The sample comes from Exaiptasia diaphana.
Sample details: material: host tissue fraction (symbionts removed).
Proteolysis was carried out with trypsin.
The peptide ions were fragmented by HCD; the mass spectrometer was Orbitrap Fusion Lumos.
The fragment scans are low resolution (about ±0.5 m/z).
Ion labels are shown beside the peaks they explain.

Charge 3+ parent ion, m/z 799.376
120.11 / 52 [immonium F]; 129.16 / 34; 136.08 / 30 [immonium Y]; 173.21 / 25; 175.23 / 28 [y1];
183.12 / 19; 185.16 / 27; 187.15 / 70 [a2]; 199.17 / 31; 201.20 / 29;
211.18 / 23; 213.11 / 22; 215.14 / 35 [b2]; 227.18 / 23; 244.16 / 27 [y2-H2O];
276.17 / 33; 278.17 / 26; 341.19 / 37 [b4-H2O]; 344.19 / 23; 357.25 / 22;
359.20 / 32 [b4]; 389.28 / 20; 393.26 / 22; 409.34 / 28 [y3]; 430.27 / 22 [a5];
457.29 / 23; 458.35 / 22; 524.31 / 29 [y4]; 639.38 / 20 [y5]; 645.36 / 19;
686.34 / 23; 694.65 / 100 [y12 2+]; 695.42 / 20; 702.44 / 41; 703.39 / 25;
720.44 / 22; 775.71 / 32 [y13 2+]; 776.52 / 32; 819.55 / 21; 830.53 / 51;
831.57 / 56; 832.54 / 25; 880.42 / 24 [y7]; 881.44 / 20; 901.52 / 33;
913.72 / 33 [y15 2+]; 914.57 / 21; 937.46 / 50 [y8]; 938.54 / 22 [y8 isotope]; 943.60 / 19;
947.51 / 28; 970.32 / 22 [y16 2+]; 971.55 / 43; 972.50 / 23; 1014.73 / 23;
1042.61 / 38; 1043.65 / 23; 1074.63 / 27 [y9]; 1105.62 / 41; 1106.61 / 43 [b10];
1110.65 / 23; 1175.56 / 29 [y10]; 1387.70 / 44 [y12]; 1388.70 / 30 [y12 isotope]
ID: DVSGVLFQYPDTHGQIDDFSR
Confidence: 0.99
Could also be: none close
Modifications: none; Backbone bonds with an ion: 15 of 20; Organism: Exaiptasia diaphana; Observed mass: 2395.106 Da